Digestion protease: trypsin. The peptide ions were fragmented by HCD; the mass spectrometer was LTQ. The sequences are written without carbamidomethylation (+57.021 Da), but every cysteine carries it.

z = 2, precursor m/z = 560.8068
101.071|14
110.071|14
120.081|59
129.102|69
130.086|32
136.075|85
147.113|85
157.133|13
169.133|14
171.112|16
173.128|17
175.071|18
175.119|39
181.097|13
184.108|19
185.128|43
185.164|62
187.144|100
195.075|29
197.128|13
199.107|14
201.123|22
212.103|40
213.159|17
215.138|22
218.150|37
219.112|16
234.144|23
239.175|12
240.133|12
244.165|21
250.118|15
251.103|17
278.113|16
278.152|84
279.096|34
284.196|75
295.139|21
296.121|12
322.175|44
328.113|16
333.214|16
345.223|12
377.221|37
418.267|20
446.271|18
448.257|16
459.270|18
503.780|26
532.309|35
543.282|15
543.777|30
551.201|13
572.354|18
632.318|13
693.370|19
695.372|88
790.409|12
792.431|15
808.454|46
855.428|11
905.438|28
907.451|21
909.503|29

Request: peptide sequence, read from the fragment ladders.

The precursor at m/z 560.8068 with charge 2+ has a neutral mass of 1119.599 Da.

With water plus a proton (19.018) as the starting point, the y ladder from the C-terminus reads:
y1 147.113: +128.095 = K
y2 218.150: +71.037 = A
y4 418.267: +200.117 = a gap, perhaps L/I + S, or T + V
y5 532.309: +114.042 = N
y6 695.372: +163.063 = Y
y7 808.454: +113.082 = L/I
y8 909.503: +101.049 = T
Final y -> MH+: 211.10 = a gap, perhaps N + P

These singly charged ions give only part of the sequence: [211.10]TLYN[200.117]AK. Read L as L or I.

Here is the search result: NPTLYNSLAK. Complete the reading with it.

The gap of 211.10 is NP, calculated 211.096.
The gap of 200.117 is SL, calculated 200.116.
The whole peptide comes to 1119.592 Da, against 1119.599 measured.

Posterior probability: 99%
Fragment ions: 147.113 y1, 218.150 y2, 418.267 y4, 532.309 y5, 695.372 y6, 808.454 y7, 909.503 y8, 503.780 y9(2+), 212.103 b2, 129.102 y1-18, 130.086 y1-17, 201.123 y2-17, 195.075 b2-17, 295.139 b3-18, 296.121 b3-17, 184.108 a2, 136.075 immonium Y